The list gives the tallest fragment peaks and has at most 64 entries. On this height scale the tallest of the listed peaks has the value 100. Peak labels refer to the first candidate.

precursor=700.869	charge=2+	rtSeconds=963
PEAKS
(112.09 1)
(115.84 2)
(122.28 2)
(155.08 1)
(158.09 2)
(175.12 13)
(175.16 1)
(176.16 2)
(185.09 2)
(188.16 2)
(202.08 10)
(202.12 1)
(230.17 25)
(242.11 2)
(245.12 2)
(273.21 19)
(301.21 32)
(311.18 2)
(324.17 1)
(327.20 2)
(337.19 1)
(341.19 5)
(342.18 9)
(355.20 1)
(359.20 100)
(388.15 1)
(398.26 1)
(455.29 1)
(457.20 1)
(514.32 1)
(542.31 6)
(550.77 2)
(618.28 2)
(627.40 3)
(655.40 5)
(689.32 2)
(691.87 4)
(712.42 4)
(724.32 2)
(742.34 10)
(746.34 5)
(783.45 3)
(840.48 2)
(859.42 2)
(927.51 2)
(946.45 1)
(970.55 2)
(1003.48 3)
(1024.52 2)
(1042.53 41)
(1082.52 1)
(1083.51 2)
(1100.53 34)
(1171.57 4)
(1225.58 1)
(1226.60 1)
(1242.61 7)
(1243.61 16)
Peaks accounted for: y1+ +R at 175.12 | y3+ +PS at 359.20 | y6+ +GSD at 618.28 | y7+ +A at 689.32 | y8+ +G at 746.34 | y9+ +I at 859.42 | y10+ +S at 946.45 | y11+ +G at 1003.48 | y12+ +P at 1100.53 | y12++ at 550.77 | b1+ +[TMT6plex]-A at 301.21 | b2+ +P at 398.26 | b4+ +GS at 542.31 | b5+ +I at 655.40 | b6+ +G at 712.42 | b7+ +A at 783.45 | b8+ +G at 840.48 | b9+ +S at 927.51 | b10+ +D at 1042.53 | y1-NH3+ at 158.09 | y2-NH3+ at 245.12 | y3-H2O+ at 341.19 | y3-NH3+ at 342.18 | y4-NH3+ at 457.20 | y12-H2O+ at 1082.52 | y12-NH3+ at 1083.51 | b10-H2O+ at 1024.52 | a1+ at 273.21 | a4+ at 514.32 | a5+ at 627.40 | parent-H2O++ at 691.87 | internal PG at 155.08 | internal PS at 185.09 | internal PGS at 242.11 | internal PGSI at 355.20 | immonium R-NH3 at 112.09 | intact tag at 230.17
Candidates, best first:
#1 [TMT6plex]-APGSIGAGSDPSR (99%)
PTMs: a TMT 6/10/11-plex tag on the N-terminus
Elemental formula: C55[13C]4H98N17[15N]O21
Calculated mass: 1399.7258 Da
Share of listed intensity explained: 83%
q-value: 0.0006
Neutral mass: 1399.723 Da
Stretches of unproven order: P11-S12

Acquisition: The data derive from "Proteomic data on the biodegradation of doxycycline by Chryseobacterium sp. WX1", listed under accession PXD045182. Species: Chryseobacterium sp. P567. Experimental condition: strain: WX1; material: cells; time: 24 h; medium: doxycycline degradation medium. Digested with trypsin. Instrument = Orbitrap Exploris 480; fragmentation = HCD.